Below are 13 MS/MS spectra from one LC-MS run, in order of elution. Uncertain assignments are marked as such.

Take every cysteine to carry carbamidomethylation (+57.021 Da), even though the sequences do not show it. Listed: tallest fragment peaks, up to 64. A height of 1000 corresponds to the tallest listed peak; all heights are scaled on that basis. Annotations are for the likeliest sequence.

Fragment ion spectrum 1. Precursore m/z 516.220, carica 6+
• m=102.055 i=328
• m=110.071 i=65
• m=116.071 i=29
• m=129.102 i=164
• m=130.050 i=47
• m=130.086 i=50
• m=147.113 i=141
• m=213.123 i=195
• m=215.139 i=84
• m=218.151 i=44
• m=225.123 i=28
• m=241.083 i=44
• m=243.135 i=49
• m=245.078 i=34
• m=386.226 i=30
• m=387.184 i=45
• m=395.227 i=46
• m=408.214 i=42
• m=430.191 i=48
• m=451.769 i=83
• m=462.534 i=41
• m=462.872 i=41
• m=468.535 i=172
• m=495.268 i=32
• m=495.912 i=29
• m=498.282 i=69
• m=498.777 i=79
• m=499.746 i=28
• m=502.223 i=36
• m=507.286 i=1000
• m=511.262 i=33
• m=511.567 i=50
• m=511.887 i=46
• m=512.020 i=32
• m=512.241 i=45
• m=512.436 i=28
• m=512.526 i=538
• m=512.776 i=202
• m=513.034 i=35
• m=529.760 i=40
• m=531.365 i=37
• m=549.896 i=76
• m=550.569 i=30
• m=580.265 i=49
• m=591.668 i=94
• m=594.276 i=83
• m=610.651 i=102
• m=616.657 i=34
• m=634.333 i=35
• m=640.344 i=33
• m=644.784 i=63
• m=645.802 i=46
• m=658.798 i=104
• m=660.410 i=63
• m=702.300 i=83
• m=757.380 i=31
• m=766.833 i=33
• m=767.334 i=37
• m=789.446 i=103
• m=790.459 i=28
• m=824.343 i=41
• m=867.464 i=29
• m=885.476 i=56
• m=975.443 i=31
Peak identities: 116.071: y1, 213.123: y2, 408.214: y7 2+, 529.760: y9 2+, 594.276: y10 2+, 658.798: y11 2+, 580.265: b10 2+, 387.184: b10 3+, 644.784: b11 2+, 430.191: b11 3+, 702.300: b12 2+, 468.535: b12 3+, 766.833: b13 2+, 824.343: b14 2+, 549.896: b14 3+, 102.055: imm(E), 110.071: imm(H), 767.334: b13 2+ iso1
Possible identities: {"RPSHGKHEDDEDEDEEEDQPRPDHPP": "probable"}
Intensity explained: 28% | Bond coverage: 11 of 25 | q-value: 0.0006 | Termini: one end was not made by the enzyme

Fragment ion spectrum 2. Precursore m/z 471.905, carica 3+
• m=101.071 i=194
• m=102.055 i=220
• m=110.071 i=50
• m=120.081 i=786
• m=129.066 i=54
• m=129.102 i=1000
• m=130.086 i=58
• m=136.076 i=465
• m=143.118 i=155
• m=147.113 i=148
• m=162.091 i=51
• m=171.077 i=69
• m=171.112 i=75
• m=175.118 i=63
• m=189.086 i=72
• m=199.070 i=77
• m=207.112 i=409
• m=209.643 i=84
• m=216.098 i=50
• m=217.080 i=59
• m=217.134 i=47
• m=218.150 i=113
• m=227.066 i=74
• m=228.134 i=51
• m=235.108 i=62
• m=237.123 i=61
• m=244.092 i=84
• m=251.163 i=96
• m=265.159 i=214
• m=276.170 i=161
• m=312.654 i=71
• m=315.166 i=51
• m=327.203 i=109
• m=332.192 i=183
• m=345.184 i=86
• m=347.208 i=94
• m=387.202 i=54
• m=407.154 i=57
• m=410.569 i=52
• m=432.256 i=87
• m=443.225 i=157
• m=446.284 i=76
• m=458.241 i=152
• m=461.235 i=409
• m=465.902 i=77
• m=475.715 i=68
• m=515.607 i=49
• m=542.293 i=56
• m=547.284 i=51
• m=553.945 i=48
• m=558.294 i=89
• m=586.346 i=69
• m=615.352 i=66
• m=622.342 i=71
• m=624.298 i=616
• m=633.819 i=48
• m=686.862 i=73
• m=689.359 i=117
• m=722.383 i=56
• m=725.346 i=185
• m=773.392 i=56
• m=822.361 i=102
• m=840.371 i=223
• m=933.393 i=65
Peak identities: 147.113: y1, 218.150: y2, 332.192: y3, 461.235: y4, 624.298: y5, 312.654: y5 2+, 725.346: y6, 840.371: y7, 633.819: y11 2+, 276.170: b2, 347.208: b3, 689.359: b6, 345.184: b6 2+, 129.102: y1-H2O, 130.086: y1-NH3, 315.166: y3-NH3, 443.225: y4-H2O, 822.361: y7-H2O, 475.715: y8-H2O 2+, 465.902: p-H2O 3+, 143.118: internal-AV-CO, 171.112: internal-AV, 189.086: internal-DT-CO, 199.070: internal-DT-H2O, 216.098: internal-QD-CO, 217.080: internal-DT, 228.134: internal-VQ, 244.092: internal-QD, 407.154: internal-YEN, 101.071: imm(Q), 102.055: imm(E), 120.081: imm(F), 136.076: imm(Y)
Possible identities: {"FKAVQDTYENAK": "secure"}
Intensity explained: 71% | Bond coverage: 10 of 11 | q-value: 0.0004 | Termini: one end was not made by the enzyme

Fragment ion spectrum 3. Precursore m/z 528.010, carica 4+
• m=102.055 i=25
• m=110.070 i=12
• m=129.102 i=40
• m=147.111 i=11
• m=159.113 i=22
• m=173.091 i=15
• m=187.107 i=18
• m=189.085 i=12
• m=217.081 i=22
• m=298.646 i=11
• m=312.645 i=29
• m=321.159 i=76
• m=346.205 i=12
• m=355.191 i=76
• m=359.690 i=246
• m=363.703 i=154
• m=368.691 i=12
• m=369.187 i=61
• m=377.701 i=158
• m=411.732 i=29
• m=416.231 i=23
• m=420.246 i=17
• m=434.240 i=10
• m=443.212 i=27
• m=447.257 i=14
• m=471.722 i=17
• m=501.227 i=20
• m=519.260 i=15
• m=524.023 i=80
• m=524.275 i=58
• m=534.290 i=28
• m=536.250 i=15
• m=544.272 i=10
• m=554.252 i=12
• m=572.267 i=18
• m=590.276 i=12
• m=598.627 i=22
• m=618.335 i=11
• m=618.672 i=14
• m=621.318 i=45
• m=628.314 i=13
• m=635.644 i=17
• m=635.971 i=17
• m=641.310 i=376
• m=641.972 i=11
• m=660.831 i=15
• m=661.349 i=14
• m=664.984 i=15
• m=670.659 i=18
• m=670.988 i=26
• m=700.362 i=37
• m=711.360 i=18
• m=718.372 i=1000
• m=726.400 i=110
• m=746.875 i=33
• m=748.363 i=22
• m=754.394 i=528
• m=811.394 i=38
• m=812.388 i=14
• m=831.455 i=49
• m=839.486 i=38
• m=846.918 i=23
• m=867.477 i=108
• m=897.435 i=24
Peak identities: 660.831: y12 2+, 711.360: y13 2+, 746.875: y14 2+, 811.394: y15 2+, 846.918: y16 2+, 897.435: y17 2+, 598.627: y17 3+, 670.659: y19 3+, 187.107: b2, 159.113: a2, 102.055: imm(E), 670.988: y19 3+ iso1
Possible identities: {"VSETAEATAN(+0.98)KAAEMKEATR": "uncertain"}

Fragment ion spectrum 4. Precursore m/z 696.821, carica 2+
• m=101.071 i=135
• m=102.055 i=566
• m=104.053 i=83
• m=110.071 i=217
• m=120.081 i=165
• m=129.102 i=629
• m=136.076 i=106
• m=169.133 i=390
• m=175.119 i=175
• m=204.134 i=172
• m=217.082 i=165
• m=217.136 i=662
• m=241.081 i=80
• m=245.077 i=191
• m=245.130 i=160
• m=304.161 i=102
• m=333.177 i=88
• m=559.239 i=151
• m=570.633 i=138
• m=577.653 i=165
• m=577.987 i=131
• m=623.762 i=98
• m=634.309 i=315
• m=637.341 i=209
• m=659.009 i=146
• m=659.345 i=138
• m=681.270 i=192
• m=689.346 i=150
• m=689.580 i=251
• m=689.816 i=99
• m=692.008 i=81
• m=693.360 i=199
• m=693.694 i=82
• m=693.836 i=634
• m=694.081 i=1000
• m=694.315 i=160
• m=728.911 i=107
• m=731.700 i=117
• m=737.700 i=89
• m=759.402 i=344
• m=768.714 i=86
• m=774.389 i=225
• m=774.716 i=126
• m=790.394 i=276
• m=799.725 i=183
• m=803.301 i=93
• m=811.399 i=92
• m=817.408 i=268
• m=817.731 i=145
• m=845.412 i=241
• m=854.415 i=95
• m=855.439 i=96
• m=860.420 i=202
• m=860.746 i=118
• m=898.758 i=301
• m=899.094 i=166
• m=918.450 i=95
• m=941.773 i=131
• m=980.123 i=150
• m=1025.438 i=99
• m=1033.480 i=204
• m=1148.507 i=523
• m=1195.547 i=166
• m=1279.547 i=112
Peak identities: 204.134: y2, 333.177: y3, 790.394: y7, 918.450: y8, 1033.480: y9, 1148.507: y10, 1279.547: y11, 245.130: b2, 129.102: y1-H2O, 217.136: a2, 101.071: imm(Q), 102.055: imm(E), 104.053: imm(M)
Possible identities: {"IMDN(+0.98)QSEQLEGK": "secure"}
Intensity explained: 28% | Bond coverage: 7 of 11 | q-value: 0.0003

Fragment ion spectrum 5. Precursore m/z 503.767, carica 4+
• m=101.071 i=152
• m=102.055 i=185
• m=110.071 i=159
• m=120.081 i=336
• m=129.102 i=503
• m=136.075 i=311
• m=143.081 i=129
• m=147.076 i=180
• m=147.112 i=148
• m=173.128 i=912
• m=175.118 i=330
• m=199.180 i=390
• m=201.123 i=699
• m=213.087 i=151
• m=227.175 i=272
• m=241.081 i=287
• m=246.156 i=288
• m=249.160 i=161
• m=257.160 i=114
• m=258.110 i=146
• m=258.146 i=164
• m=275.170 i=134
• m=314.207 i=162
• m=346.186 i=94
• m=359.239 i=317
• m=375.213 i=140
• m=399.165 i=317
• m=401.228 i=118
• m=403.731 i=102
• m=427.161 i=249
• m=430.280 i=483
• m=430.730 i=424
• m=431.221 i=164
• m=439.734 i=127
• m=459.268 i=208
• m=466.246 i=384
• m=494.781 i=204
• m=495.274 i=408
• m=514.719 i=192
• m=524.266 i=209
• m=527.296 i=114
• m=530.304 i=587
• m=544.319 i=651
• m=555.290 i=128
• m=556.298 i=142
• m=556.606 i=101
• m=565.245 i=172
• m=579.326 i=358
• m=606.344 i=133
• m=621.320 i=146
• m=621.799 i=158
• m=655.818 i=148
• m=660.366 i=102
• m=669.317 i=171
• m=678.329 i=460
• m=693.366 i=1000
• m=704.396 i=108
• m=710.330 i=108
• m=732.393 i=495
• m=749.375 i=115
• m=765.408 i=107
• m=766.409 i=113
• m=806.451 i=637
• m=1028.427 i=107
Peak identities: 175.118: y1, 246.156: y2, 359.239: y3, 430.280: y4, 544.319: y5, 227.175: b2, 555.290: b9 2+, 678.329: b11 2+, 527.296: y5-NH3, 669.317: b11-H2O 2+, 199.180: a2, 110.071: imm(H), 136.075: imm(Y)
Possible identities: {"LLTPHYRNNMN(+0.98)INALAR": "uncertain", "LLTPHYRN(+0.98)NMNINALAR": "outside chance", "LLTPHYRNN(+0.98)MNINALAR": "outside chance"}

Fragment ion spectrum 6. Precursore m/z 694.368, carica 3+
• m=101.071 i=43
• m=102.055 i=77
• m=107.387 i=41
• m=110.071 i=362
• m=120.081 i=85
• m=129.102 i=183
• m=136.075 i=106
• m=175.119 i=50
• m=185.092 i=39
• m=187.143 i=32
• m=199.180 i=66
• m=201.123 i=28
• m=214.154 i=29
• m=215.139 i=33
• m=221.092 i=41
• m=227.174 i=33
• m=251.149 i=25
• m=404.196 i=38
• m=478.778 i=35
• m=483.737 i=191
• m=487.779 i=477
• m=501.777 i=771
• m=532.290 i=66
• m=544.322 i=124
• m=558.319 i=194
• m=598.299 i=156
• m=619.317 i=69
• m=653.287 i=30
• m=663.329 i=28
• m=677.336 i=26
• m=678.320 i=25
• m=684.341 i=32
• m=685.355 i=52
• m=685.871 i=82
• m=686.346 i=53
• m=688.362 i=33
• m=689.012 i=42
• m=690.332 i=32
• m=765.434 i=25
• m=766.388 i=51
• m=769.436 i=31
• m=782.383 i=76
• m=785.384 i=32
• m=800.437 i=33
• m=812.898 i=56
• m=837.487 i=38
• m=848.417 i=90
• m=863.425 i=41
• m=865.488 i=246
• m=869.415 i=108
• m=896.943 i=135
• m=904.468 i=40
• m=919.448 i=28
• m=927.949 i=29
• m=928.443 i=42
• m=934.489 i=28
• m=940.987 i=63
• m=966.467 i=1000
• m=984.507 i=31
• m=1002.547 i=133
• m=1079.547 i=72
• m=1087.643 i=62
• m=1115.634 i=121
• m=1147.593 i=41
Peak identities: -
Possible identities: unknown

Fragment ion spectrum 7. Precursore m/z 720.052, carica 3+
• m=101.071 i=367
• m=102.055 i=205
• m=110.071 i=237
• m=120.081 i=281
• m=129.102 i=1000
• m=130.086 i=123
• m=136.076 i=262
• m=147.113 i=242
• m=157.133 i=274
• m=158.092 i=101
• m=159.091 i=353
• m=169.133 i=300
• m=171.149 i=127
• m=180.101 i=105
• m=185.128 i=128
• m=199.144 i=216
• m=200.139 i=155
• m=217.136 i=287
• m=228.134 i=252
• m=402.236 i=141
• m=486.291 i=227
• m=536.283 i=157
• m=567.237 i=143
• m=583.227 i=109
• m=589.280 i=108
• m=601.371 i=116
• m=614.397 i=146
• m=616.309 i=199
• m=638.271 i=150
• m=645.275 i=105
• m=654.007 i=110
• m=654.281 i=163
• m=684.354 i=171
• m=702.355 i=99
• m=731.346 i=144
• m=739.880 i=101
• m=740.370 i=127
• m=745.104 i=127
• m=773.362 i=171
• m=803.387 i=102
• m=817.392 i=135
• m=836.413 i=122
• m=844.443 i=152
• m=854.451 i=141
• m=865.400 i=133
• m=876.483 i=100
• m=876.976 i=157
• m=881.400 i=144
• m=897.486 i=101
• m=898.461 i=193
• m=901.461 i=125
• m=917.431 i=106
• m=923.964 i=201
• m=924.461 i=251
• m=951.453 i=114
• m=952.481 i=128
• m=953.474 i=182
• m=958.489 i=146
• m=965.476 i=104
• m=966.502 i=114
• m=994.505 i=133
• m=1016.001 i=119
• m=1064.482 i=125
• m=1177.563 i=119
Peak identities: 147.113: y1, 402.236: y4, 601.371: y6, 854.451: y15 2+, 951.453: b8, 129.102: y1-H2O, 130.086: y1-NH3, 101.071: imm(Q), 102.055: imm(E), 120.081: imm(F), 136.076: imm(Y)
Possible identities: {"FSKSPFQEYTDLLAKPTGK via the M+1 peak": "favoured"}

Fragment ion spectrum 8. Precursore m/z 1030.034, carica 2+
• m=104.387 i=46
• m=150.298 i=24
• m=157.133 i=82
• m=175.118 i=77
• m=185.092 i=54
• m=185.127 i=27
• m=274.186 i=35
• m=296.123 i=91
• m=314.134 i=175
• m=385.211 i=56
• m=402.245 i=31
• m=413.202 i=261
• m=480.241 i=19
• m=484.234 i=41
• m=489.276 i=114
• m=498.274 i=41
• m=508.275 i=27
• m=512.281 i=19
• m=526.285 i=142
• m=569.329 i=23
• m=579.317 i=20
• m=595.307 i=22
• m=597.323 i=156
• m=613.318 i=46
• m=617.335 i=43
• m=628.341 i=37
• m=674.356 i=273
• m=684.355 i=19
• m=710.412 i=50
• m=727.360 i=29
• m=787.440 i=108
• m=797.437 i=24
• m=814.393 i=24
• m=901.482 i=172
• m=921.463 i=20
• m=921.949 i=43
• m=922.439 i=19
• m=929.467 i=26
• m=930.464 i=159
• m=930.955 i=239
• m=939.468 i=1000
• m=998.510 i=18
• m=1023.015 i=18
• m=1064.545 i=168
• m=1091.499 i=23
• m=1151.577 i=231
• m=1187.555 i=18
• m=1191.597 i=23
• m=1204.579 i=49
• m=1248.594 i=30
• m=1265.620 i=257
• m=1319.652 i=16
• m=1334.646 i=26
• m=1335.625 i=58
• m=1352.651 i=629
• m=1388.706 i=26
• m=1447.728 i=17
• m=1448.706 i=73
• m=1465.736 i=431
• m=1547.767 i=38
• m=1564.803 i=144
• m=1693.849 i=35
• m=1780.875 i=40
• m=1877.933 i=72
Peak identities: 175.118: y1, 628.341: y6, 929.467: y9, 1191.597: y11, 1319.652: y12, 1448.706: y13, 1547.767: y14, 512.281: b6
Possible identities: {"AVGGQVVEQYVEATPVEAGR": "uncertain"}

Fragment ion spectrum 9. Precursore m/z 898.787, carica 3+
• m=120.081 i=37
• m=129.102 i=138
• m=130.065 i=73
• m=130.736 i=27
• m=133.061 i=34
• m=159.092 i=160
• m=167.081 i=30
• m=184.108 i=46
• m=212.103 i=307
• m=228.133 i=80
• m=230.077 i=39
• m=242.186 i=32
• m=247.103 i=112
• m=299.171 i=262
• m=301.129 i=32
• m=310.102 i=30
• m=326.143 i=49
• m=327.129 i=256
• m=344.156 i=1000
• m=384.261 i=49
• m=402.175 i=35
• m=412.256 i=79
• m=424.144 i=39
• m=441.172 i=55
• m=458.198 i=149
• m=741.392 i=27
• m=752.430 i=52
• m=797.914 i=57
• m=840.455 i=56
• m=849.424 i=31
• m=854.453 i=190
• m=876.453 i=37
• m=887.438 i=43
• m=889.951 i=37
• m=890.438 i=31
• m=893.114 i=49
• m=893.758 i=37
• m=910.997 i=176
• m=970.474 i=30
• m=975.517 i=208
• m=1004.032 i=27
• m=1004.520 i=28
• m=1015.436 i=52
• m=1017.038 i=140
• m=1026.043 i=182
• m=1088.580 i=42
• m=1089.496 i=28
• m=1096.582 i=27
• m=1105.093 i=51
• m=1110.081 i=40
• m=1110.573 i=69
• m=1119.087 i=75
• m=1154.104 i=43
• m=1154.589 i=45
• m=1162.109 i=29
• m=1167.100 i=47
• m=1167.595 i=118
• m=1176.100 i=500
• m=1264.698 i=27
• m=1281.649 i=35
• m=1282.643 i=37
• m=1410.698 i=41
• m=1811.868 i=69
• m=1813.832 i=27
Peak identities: 133.061: y1, 247.103: y2, 344.156: y3, 458.198: y4, 228.133: b2, 299.171: b3, 412.256: b4, 752.430: b7, 1264.698: b11, 797.914: b15 2+, 854.453: b16 2+, 910.997: b17 2+, 975.517: b18 2+, 1026.043: b19 2+, 1119.087: b20 2+, 1176.100: b21 2+, 1281.649: b23 2+, 230.077: y2-NH3, 326.143: y3-H2O, 327.129: y3-NH3, 441.172: y4-NH3, 1811.868: y16-NH3, 1017.038: b19-H2O 2+, 1110.081: b20-H2O 2+, 1110.573: b20-NH3 2+, 1167.100: b21-H2O 2+, 1167.595: b21-NH3 2+, 384.261: a4, 893.114: p-NH3 3+, 184.108: internal-NP-CO, 212.103: internal-NP, 242.186: internal-LK, 301.129: internal-WN, 402.175: internal-TWN, 159.092: imm(W)
Possible identities: {"LNALKPDNRIESEGGLIETWNPNN": "secure"}
Intensity explained: 80% | Bond coverage: 14 of 23 | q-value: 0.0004 | Termini: one end was not made by the enzyme

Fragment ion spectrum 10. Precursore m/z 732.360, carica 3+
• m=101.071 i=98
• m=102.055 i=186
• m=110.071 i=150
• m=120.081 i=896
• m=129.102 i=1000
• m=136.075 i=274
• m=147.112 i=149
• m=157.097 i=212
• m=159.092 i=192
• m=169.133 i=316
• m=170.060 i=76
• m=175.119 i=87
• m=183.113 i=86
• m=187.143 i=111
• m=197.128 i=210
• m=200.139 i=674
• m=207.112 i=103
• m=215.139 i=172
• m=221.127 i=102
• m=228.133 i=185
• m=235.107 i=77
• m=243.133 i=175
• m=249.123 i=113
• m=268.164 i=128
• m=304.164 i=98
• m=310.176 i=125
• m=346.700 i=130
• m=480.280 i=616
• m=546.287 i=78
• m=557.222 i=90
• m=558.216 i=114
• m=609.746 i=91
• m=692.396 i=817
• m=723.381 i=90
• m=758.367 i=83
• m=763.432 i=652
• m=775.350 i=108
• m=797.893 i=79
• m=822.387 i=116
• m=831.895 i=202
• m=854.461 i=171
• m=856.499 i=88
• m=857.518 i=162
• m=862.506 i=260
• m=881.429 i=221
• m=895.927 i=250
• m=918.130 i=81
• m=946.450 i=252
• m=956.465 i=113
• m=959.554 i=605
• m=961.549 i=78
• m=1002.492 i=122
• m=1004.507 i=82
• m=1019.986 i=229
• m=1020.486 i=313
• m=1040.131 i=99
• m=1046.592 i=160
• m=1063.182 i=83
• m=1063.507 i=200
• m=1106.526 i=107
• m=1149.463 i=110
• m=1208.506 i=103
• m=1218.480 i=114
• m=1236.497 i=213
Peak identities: 147.112: y1, 310.176: y2, 692.396: y6, 346.700: y6 2+, 763.432: y7, 862.506: y8, 959.554: y9, 480.280: y9 2+, 1046.592: y10, 822.387: y15 2+, 895.927: y16 2+, 946.450: y17 2+, 1019.986: y18 2+, 157.097: b2, 304.164: b3, 1149.463: b10, 1236.497: b11, 1218.480: b11-H2O, 129.102: a2, 1208.506: a11, 169.133: internal-PV-CO, 187.143: internal-TL-CO, 197.128: internal-PV, 215.139: internal-TL, 221.127: internal-FT-CO, 249.123: internal-FT, 268.164: internal-PVA, 546.287: internal-PATLY, 102.055: imm(E), 120.081: imm(F), 136.075: imm(Y), 1020.486: y18 2+ iso1
Possible identities: {"GVFTFEDETTSPVAPATLYK + a sodium ion in place of a proton (+21.982 Da) (site open)": "probable"}

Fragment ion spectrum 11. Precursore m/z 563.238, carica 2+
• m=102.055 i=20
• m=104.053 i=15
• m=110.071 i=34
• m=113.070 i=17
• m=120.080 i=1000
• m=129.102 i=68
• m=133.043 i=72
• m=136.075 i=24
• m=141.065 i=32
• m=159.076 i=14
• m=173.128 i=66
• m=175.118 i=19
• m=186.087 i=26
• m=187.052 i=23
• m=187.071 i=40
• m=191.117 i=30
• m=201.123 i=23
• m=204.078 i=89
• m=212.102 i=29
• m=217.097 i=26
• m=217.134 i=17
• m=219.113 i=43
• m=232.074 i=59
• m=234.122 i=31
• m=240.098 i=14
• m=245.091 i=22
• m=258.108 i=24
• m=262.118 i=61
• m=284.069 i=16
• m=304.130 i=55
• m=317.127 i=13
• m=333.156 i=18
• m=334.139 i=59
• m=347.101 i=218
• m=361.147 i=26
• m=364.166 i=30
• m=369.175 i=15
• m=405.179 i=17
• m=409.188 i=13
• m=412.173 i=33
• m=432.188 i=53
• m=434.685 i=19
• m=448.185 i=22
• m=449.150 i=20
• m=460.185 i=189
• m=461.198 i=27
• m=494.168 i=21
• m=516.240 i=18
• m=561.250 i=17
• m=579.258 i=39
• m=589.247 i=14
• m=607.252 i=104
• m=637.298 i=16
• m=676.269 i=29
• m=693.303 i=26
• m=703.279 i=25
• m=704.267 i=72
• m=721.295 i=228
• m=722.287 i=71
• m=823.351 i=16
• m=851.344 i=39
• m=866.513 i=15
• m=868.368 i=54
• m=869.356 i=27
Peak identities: 187.071: y2, 258.108: y3, 405.179: y4, 232.074: b2, 347.101: b3, 460.185: b4, 607.252: b5, 721.295: b6, 868.368: b7, 240.098: y3-H2O, 589.247: b5-H2O, 703.279: b6-H2O, 704.267: b6-NH3, 851.344: b7-NH3, 133.043: a1, 204.078: a2, 432.188: a4, 579.258: a5, 693.303: a6, 191.117: internal-FA-CO, 219.113: internal-FA, 234.122: internal-FN-CO, 262.118: internal-FN, 333.156: internal-NFA, 409.188: internal-FNF, 120.080: imm(F)
Possible identities: {"CADLFNFAN(-17.03)A": "favoured"}

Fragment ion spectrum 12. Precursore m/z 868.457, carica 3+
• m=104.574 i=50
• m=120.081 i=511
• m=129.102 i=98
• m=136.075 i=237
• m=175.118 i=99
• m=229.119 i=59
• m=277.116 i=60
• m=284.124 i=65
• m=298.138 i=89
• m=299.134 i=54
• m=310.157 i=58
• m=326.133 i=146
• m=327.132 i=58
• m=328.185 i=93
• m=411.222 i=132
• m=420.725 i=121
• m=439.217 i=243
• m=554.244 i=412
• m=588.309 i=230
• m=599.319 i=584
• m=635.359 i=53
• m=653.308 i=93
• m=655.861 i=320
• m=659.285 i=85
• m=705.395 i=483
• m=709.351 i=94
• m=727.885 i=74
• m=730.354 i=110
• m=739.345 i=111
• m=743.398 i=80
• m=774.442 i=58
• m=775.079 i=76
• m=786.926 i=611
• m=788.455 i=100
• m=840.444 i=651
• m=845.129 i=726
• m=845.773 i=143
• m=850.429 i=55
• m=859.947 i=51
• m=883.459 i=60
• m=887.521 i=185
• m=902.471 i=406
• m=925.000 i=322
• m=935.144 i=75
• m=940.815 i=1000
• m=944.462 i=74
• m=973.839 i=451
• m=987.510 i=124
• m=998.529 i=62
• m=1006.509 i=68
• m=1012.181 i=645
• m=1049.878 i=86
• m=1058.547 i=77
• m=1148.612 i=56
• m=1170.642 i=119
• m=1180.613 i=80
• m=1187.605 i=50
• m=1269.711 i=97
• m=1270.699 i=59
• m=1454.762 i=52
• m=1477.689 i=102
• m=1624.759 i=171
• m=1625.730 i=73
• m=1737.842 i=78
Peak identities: 743.398: y6, 840.444: y7, 420.725: y7 2+, 987.510: y8, 1058.547: y9, 1187.605: y10, 788.455: b7, 887.521: b8, 1170.642: b11, 1269.711: b12, 284.124: internal-PAD, 709.351: internal-PPEEQK, 120.081: imm(F), 136.075: imm(Y)
Possible identities: {"LLGVEYIVPADVFEAFPPEEQKL": "probable"}
Intensity explained: 21% | Bond coverage: 9 of 22 | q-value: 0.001 | Termini: one end was not made by the enzyme

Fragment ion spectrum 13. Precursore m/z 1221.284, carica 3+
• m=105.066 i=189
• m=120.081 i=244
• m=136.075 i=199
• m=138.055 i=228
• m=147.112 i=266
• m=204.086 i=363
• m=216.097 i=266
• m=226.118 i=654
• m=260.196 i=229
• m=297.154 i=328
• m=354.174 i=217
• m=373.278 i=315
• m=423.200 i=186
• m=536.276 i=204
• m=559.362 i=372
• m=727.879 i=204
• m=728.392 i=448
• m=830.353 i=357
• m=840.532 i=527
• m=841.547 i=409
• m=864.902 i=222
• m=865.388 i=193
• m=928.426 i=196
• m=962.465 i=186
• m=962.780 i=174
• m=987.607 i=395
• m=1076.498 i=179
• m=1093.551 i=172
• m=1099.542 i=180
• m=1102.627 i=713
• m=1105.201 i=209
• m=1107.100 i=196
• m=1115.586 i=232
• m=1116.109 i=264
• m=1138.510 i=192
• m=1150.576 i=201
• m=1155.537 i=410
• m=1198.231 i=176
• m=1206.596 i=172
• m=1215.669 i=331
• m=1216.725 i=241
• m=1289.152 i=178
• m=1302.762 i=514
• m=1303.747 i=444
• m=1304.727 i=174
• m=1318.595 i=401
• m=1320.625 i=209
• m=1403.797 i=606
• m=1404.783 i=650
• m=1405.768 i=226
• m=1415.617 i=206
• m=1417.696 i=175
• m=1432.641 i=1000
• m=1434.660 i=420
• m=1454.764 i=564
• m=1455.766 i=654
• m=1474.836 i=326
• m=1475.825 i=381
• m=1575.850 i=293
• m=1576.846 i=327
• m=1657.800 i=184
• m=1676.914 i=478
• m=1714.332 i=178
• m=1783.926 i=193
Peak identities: 147.112: y1, 260.196: y2, 373.278: y3, 559.362: y4, 840.532: y7, 987.607: y8, 1102.627: y9, 1302.762: y11, 1403.797: y12, 1474.836: y13, 1575.850: y14, 1676.914: y15, 830.353: b8, 1155.537: b11, 1318.595: b12, 1432.641: b13, 1107.100: y21-NH3 2+, 1138.510: b11-NH3, 1415.617: b13-NH3, 216.097: internal-AGS, 226.118: internal-PQ, 297.154: internal-PQA, 120.081: imm(F), 136.075: imm(Y), 1576.846: y14 iso1
Possible identities: {"QNIGQN(+0.98)SSPDIYNPQAGSITTATSLDFPALWLLK": "uncertain", "QN(+0.98)IGQNSSPDIYNPQAGSITTATSLDFPALWLLK": "outside chance", "QNIGQ(+0.98)NSSPDIYNPQAGSITTATSLDFPALWLLK": "outside chance", "Q(+0.98)NIGQNSSPDIYNPQAGSITTATSLDFPALWLLK": "outside chance"}

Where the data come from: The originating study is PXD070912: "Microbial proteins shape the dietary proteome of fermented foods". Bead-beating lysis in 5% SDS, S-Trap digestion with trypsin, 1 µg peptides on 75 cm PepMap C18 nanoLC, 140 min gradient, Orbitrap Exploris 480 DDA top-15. The sample: material: tempeh; extract: SDS lysate, S-Trap tryptic peptides. enzyme=trypsin. Fragmentation: HCD; instrument: Orbitrap Exploris 480.